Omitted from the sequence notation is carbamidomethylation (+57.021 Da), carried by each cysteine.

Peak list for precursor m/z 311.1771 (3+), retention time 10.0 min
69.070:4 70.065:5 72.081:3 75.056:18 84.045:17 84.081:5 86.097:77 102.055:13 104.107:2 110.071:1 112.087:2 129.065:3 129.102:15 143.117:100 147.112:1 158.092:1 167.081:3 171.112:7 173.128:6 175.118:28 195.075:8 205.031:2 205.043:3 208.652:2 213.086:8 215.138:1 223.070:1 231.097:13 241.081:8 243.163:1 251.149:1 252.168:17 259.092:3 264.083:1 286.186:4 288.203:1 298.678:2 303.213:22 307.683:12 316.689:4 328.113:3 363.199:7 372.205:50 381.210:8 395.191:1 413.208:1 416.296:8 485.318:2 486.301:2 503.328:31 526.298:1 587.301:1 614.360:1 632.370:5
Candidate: GIEESLKR
Conf.: very high
Formula: C39H70N12O14
Monoisotopic mass: 930.5134 Da
Precursor mass error: -4.3 ppm
Backbone bonds with an ion: 6 of 7
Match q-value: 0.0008
Source protein: Hydroxyacyl-coenzyme A dehydrogenase, mitochondrial (Hadh, Q61425)
Species: Mus musculus
Precursor neutral mass: 930.509 Da
Order not shown by the fragments: G1-I2
Assigned peaks: 84.045 -> imm(E-H2O); 84.081 -> imm(K-NH3); 86.097 -> imm(L/I); 102.055 -> imm(E); 112.087 -> imm(R-NH3); 143.117 -> a2+; 158.092 -> y1-NH3+; 171.112 -> b2+; 175.118 -> y1+; 208.652 -> y3++; 231.097 -> internal EE-CO; 241.081 -> internal EE-H2O; 243.163 -> y4-H2O++; 252.168 -> y4++; 259.092 -> internal EE; 286.186 -> y2-NH3+; 303.213 -> y2+; 307.683 -> y5-H2O++; 316.689 -> y5++; 372.205 -> y6-H2O++; 381.210 -> y6++; 416.296 -> y3+; 485.318 -> y4-H2O+; 486.301 -> y4-NH3+; 503.328 -> y4+; 614.360 -> y5-H2O+; 632.370 -> y5+

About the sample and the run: The analysed material came from Mus musculus. The enzyme used for digestion was trypsin. Instrument = Q Exactive; fragmentation = HCD.